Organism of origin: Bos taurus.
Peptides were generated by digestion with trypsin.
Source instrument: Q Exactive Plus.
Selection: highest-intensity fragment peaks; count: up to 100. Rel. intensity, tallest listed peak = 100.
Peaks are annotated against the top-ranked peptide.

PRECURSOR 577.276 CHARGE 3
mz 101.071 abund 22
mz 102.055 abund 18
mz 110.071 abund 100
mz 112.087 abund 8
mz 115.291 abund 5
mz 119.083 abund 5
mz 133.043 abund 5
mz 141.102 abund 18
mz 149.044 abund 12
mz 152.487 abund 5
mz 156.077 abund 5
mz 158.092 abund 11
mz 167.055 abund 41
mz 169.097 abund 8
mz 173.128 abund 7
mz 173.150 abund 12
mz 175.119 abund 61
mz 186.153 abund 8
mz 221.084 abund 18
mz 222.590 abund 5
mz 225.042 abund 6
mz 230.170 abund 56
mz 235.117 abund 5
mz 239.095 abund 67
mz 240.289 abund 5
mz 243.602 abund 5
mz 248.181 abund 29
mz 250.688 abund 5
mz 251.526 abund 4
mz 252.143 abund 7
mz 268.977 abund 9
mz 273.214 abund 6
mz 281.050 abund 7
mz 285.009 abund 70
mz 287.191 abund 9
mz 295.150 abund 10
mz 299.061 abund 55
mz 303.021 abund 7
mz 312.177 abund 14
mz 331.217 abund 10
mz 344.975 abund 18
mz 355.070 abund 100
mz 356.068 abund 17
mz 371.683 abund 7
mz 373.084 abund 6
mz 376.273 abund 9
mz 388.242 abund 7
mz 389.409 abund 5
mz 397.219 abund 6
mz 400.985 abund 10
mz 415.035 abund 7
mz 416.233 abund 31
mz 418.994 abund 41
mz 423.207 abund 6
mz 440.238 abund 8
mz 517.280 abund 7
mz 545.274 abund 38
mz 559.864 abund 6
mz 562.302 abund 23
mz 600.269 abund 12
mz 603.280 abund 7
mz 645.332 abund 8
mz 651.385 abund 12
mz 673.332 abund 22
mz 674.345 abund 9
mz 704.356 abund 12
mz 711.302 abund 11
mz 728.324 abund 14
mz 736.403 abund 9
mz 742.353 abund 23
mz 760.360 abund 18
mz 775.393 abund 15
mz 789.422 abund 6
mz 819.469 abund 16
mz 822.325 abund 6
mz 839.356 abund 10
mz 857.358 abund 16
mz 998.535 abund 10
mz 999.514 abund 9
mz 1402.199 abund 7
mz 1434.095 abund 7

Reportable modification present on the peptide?
Modified: yes (a TMT 6/10/11-plex tag on the N-terminus and carbamidomethylation on C9).

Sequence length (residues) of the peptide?
It has 12 residues.

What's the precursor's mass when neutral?
1728.806 Da = 3 × (m/z − 1.00728).

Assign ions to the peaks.
101.071 (imm. Q) | 102.055 (imm. E) | 110.071 (imm. H) | 112.087 (imm. R-NH3) | 133.043 (imm. C(cam)) | 158.092 (y1-NH3) | 175.119 (y1) | 230.170 (intact tag) | 287.191 (b1) | 295.150 (y2-NH3) | 312.177 (y2) | 388.242 (a2) | 416.233 (b2) | 423.207 (y3-NH3) | 440.238 (y3) | 517.280 (a3) | 545.274 (b3) | 600.269 (y4) | 673.332 (b4) | 711.302 (y5-NH3) | 728.324 (y5) | 742.353 (b5-H2O) | 760.360 (b5) | 839.356 (y6-H2O) | 857.358 (y6)

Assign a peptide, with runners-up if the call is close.
[TMT6plex]-GEEQSLEQC[Carbamidomethyl]QHR (0.99)